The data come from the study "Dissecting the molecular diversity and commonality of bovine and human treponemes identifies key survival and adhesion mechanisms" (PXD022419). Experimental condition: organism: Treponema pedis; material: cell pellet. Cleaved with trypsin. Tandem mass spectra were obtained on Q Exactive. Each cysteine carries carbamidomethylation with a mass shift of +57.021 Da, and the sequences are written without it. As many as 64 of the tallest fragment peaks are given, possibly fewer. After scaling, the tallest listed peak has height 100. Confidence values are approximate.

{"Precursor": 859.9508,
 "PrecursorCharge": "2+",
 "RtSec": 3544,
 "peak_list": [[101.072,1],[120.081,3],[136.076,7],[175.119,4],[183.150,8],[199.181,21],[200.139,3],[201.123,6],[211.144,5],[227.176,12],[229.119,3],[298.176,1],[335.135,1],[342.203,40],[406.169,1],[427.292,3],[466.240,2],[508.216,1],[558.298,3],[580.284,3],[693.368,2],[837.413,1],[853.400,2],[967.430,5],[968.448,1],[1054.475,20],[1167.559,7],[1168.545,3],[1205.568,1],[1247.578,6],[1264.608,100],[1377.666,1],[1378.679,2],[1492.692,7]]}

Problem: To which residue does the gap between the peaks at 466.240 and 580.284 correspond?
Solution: The gap is 114.044, which matches asparagine (N), residue mass 114.043.

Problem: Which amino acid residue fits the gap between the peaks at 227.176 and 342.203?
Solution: A difference of 115.027 is observed; it matches aspartate (D), residue mass 115.027.

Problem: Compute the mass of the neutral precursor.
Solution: That works out to 1717.887 Da: (m/z − 1.00728) × 2.

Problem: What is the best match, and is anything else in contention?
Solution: IIDIPLSNCINSGFR - confident

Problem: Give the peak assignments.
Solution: y11 at 1264.608, b3 at 342.203, a2 at 199.181, y9 at 1054.475, b2 at 227.176, int(IP-CO) at 183.150, y10 at 1167.559, int(LS) at 201.123, y11-NH3 at 1247.578, int(IP) at 211.144, y1 at 175.119, immonium F at 120.081, y5 at 580.284, int(ID) at 229.119, y4 at 466.240, y6 at 693.368, y7 at 853.400, int(PLS) at 298.176

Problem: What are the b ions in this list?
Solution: b2 and b3.

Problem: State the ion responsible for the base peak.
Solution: At m/z 1264.608: y11, corresponding to the last 11 residues (PLSNCINSGFR), charge 1+.

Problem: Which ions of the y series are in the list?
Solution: y1, y4, y5, y6, y7, y9, y10 and y11.